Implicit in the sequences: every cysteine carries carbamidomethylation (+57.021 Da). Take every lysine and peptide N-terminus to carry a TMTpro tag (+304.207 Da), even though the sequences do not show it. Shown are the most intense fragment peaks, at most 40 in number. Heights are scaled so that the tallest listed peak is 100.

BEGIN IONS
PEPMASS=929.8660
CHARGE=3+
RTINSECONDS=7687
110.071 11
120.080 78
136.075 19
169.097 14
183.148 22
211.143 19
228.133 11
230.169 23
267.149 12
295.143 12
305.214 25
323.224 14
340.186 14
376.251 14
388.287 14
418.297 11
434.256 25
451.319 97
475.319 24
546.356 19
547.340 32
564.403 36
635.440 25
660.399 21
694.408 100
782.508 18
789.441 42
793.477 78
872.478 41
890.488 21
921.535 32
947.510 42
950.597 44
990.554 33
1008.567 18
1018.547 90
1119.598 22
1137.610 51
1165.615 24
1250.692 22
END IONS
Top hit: ELFVQSEIFPLETPAFAIK, probability 0.99
PTMs: only the fixed ones
Chemical formula: C121[13C]14H209N23[15N]4O35
Monoisotopic mass: 2786.5756 Da
Precursor error: +0.2 ppm
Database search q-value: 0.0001
Protein match: GMP synthase [glutamine-hydrolyzing] (Gmps, Q3THK7)
Protein positions: 47-65
Measured neutral mass: 2786.576 Da
Stretches of unproven order: F9-T13, P14-A15
Fragment assignments:
120.080: imm F
169.097: internal PA
183.148: internal PL-CO
211.143: internal PL
228.133: internal VQ
305.214: whole tag
340.186: internal PLE
434.256: b1
451.319: y1
547.340: b2
564.403: y2
635.440: y3
694.408: b3
782.508: y4
793.477: b4
921.535: b5
950.597: y6
990.554: b6-H2O
1008.567: b6
1119.598: b7-H2O
1137.610: b7
1250.692: b8

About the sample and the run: The analysed material came from Mus musculus. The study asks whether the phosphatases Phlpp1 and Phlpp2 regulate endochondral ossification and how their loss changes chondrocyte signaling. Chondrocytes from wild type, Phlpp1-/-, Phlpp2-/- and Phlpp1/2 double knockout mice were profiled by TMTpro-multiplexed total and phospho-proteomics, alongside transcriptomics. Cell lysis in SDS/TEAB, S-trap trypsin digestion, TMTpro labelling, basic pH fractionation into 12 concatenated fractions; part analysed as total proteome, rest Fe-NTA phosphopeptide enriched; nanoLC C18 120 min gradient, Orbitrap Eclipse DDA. Sample details: material: chondrocytes; extract: total protein (unenriched); fraction: 11. enzyme=trypsin.